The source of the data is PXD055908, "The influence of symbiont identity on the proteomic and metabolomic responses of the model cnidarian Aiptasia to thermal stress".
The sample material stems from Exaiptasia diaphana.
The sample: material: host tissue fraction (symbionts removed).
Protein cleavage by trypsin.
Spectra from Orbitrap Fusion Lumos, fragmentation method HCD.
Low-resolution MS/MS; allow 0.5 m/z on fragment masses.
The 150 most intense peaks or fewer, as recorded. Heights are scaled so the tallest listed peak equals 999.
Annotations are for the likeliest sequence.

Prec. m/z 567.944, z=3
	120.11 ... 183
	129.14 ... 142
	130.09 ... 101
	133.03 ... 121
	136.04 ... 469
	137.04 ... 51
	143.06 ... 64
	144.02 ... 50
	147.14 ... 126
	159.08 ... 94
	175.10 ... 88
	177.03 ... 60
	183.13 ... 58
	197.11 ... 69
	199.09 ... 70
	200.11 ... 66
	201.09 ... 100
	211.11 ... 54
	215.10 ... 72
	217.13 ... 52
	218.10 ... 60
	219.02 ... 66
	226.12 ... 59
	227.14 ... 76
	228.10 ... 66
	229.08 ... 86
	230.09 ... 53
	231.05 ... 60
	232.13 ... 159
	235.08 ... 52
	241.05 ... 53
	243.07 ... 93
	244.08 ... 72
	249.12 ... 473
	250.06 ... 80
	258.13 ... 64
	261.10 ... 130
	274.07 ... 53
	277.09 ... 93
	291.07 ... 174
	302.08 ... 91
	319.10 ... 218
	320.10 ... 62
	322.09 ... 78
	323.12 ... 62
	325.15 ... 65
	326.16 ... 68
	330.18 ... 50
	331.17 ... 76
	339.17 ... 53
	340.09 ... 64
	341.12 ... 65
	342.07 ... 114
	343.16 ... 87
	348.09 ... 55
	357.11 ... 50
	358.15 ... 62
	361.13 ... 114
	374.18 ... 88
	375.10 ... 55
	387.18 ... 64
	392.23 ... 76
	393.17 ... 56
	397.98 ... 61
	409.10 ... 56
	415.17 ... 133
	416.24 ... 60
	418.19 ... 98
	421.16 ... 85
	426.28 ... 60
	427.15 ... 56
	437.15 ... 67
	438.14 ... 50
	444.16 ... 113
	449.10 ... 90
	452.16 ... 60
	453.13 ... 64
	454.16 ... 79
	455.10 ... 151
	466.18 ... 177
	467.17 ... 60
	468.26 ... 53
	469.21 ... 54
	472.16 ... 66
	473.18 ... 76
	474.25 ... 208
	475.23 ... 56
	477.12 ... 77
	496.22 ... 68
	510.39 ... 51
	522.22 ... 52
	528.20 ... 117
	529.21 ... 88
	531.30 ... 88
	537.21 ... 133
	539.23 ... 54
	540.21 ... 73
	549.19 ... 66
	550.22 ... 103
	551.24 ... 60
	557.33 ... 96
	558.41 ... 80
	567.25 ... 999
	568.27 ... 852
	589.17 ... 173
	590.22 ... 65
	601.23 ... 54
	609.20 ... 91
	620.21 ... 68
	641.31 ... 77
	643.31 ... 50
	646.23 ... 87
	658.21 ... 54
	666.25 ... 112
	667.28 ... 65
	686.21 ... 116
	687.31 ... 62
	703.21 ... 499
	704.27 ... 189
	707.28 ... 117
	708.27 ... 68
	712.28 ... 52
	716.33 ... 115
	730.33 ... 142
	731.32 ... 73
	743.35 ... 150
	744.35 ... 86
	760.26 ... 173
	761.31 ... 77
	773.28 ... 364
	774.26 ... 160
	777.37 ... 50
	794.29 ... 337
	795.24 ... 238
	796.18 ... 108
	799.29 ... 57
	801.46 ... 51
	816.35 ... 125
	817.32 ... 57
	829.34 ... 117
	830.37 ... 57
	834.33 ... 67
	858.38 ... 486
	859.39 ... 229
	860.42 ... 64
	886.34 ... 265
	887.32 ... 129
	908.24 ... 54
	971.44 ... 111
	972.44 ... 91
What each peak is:
- imm F, 120.11
- y1, 147.14
- y2, 261.10
- a2, 291.07
- b2, 319.10
- y3, 374.18
- b3, 466.18
- b3 iso1, 467.17
- y4, 473.18
- b4, 537.21
- y5, 620.21
- b5, 666.25
- b5 iso1, 667.28
- y6, 707.28
- y6 iso1, 708.27
- y7, 794.29
Peptide candidates:
1. [Carbamidomethyl]-NFFAEEISSM[Oxidation]VLNK 0.70
Neutral mass: 1700.810 Da